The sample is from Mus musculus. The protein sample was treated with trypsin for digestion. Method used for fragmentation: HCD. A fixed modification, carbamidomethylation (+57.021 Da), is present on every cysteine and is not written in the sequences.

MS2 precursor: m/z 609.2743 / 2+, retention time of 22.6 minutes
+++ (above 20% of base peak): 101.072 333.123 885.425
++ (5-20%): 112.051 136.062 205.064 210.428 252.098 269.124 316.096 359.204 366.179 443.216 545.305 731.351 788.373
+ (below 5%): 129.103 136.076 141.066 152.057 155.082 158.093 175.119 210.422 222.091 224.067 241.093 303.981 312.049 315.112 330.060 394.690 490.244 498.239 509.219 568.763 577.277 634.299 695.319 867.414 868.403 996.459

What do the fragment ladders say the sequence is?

The precursor has m/z 609.2743 and charge 2+, which gives a neutral mass of 1216.534 Da.

We read the y series from the C-terminus, starting from water plus a proton (19.018):
y1 175.119: +156.101 = R
y3 359.204: +184.085 = a mass that would fit P + S
y4 490.244: +131.040 = M
y5 577.277: +87.033 = S
y6 634.299: +57.022 = G
y7 731.351: +97.052 = P
y8 788.373: +57.022 = G
y9 885.425: +97.052 = P
What is left from the last y ion to MH+: 332.12 = unidentified residues

b series | from N-terminus | start H+ (1.007):
b2 205.064: +204.057 = a mass that would fit G + M(+15.99)
b3 333.123: +128.059 = Q

That gives <204.057>QPGPGSM<184.085>R; these steps do not settle the rest.

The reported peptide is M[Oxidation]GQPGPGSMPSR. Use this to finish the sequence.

Gap 204.057 -> M[Oxidation]G (204.057)
Gap 184.085 -> PS (184.085)
Peptide mass: 1216.533 Da (calculated).

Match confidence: confident
Assigned peaks: [(175.119, "y1"), (359.204, "y3"), (490.244, "y4"), (577.277, "y5"), (634.299, "y6"), (731.351, "y7"), (366.179, "y7 2+"), (788.373, "y8"), (394.690, "y8 2+"), (885.425, "y9"), (443.216, "y9 2+"), (205.064, "b2"), (333.123, "b3"), (158.093, "y1-NH3"), (867.414, "y9-H2O"), (868.403, "y9-NH3"), (996.459, "y10-NH3"), (498.239, "y10-H2O 2+"), (141.066, "b2-CH4SO"), (269.124, "b3-CH4SO"), (315.112, "b3-H2O"), (316.096, "b3-NH3"), (155.082, "internal PG"), (101.072, "immonium Q")]